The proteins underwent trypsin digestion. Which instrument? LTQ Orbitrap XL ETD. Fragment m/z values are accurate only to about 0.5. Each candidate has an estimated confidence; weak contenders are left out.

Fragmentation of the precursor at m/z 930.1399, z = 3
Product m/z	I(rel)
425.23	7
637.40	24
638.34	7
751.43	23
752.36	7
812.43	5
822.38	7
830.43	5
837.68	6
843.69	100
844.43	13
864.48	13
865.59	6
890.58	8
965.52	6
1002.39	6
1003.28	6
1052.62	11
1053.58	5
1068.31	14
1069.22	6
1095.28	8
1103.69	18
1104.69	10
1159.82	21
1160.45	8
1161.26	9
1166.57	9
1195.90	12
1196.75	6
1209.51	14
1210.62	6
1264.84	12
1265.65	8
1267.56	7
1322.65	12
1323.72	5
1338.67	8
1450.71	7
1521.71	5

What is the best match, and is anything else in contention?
{"LADVALAMSHEALQATNSTLNPDIHR": "near certain"}

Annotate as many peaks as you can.
y3 (425.23), y5 (637.40), y5 M+1 (638.34), y6 (751.43), y23^3+ (830.43), a9 (844.43), y7 (864.48), y7 M+1 (865.59), y16^2+ (890.58), y8 (965.52), y18^2+ (1002.39), y9 (1052.62), y9 M+1 (1053.58), y19^2+ (1068.31), y20^2+ (1103.69), y21^2+ (1159.82), y10 (1166.57), y22^2+ (1195.90), b12 (1209.51), b12 M+1 (1210.62), y11 (1267.56), b13 (1322.65), b13 M+1 (1323.72), y12 (1338.67), b14 (1450.71), b15 (1521.71)

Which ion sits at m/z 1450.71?
That's b14 at m/z 1450.71, in other words the first 14 residues (LADVALAMSHEALQ), charge 1+.

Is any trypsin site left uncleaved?
Missed cleavages: none.

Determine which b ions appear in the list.
b12, b13, b14 and b15.